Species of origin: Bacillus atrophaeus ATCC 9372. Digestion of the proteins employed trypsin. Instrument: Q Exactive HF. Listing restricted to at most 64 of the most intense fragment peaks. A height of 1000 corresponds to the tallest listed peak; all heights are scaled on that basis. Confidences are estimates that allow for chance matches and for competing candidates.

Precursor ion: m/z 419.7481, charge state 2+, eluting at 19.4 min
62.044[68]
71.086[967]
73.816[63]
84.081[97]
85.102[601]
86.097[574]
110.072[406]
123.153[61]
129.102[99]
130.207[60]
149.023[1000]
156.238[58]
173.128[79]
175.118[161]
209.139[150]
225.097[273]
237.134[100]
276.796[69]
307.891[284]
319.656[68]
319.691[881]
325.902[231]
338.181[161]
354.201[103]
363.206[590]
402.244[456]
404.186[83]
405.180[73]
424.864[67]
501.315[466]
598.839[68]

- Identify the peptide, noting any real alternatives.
  ISHVLNR, probability 0.99

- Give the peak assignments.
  [(86.097, "L/I immonium"), (110.072, "H immonium"), (173.128, "a2+"), (175.118, "y1+"), (209.139, "int. HV-CO"), (225.097, "int. SH"), (237.134, "int. HV"), (319.691, "y5++"), (338.181, "b3+"), (354.201, "y6-H2O++"), (363.206, "y6++"), (402.244, "y3+"), (501.315, "y4+")]

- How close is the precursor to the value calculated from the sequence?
  The calculated value is m/z 419.7483, and the resulting error is -0.5 ppm.